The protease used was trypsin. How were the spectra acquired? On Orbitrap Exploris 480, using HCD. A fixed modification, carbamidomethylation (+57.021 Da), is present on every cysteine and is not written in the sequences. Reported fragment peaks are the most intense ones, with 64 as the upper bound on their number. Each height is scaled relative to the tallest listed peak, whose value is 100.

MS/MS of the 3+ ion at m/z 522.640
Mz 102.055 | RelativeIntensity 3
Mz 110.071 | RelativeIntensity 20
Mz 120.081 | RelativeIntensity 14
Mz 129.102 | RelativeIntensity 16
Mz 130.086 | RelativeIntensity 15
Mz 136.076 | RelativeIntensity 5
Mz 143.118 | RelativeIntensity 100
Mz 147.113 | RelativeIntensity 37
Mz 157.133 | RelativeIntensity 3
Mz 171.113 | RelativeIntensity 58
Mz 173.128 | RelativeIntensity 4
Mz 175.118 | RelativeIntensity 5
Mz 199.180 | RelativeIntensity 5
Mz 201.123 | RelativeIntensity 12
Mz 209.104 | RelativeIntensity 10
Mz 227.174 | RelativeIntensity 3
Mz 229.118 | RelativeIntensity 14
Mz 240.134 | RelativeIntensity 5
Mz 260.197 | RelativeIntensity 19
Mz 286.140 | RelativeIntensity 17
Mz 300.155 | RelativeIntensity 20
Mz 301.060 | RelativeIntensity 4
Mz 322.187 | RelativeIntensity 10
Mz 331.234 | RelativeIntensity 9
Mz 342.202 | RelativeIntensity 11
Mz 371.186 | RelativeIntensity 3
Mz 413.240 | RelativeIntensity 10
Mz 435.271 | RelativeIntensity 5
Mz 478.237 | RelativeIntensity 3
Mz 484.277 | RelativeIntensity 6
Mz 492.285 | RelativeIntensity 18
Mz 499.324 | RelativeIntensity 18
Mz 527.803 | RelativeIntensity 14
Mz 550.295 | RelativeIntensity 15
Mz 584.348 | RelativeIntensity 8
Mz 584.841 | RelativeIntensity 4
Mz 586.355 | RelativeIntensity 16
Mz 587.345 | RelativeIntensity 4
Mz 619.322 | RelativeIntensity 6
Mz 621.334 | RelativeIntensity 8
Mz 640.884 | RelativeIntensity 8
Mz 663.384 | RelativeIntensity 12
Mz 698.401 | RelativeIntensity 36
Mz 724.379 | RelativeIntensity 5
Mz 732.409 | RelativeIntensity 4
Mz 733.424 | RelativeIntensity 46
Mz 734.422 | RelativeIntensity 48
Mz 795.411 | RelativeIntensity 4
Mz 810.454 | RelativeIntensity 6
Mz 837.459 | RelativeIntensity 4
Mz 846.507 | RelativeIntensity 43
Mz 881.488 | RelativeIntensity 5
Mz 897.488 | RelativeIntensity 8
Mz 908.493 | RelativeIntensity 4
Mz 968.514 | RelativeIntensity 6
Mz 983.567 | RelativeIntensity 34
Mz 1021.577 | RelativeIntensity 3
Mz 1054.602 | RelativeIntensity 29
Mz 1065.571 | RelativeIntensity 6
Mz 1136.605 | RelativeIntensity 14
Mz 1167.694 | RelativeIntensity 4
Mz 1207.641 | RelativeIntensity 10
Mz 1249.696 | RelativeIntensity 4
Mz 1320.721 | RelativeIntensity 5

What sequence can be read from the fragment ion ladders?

Converting the precursor at m/z 522.640 (3+) to neutral mass gives 1564.898 Da.

The y ions, taken from the C-terminus, build up from water plus a proton (19.018):
y1 147.113: +128.095 = K
y2 260.197: +113.084 = L/I
y3 331.234: +71.037 = A
y5 499.324: +168.090 = a gap consistent with A + P
y6 586.355: +87.031 = S
y7 733.424: +147.069 = F
y8 846.507: +113.083 = L/I
y9 983.567: +137.060 = H
y10 1054.602: +71.035 = A
y11 1167.694: +113.092 = L/I
Step from the final y ion to the whole peptide (MH+): 398.21 = a gap, not read here

b ions in order from the N-terminus, measured from a proton (1.007):
b2 171.113: +170.106 = a gap consistent with A + V, or G + L/I
b3 286.140: +115.027 = D

Across the two ladders, b 286.140 to the complement of y 1167.694: 113.08 = L/I

From these steps alone: [gap 170.106]DLLAHLFS[gap 168.090]ALK. Any L could be I.

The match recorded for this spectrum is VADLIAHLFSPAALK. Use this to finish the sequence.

VA accounts for the 170.106 gap (calc. 170.106).
PA accounts for the 168.090 gap (calc. 168.090).
Calculated mass 1564.898 Da; observed 1564.898 Da.

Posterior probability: 0.99
Identified fragments: 147.113 y1 +K; 260.197 y2 +L; 331.234 y3 +A; 499.324 y5 +PA; 586.355 y6 +S; 733.424 y7 +F; 846.507 y8 +L; 983.567 y9 +H; 492.285 y9++; 1054.602 y10 +A; 527.803 y10++; 1167.694 y11 +I; 584.348 y11++; 640.884 y12++ +L; 698.401 y13++ +D; 171.113 b2 +VA; 286.140 b3 +D; 129.102 y1-H2O; 130.086 y1-NH3; 143.118 a2; 199.180 internal-LI-CO; 201.123 internal-DL-CO; 209.104 internal-AH; 227.174 internal-LI; 229.118 internal-DL; 240.134 internal-PAA; 300.155 internal-ADL; 322.187 internal-IAH; 342.202 internal-DLI; 413.240 internal-ADLI; 435.271 internal-LIAH; 110.071 imm. H; 120.081 imm. F